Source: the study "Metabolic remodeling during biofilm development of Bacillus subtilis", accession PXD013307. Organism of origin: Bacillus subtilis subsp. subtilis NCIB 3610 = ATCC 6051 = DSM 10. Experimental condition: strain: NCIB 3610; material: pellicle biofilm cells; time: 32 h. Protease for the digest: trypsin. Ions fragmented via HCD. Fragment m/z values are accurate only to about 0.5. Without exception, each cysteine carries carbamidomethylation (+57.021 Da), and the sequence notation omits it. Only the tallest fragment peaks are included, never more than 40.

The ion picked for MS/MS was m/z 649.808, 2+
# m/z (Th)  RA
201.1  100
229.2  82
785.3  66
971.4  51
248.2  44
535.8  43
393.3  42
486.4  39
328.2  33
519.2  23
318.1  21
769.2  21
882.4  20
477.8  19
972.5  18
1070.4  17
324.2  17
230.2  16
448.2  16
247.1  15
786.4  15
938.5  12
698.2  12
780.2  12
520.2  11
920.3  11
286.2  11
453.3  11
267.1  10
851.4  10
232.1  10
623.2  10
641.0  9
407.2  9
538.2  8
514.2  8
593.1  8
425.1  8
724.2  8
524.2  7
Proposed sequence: MDAVLAYSTDGR
Estimated confidence: 99%
Mods: none; Monoisotopic mass: 1297.5973 Da; Share of listed intensity explained: 24%; Organism: Bacillus subtilis
Matched peaks:
- y2, 232.1
- y4, 448.2
- y6, 698.2
- y7, 769.2
- y8, 882.4
- b2, 247.1
- b3, 318.1
- b8, 851.4
- b2-18, 229.2
- precursor-18^2, 641.0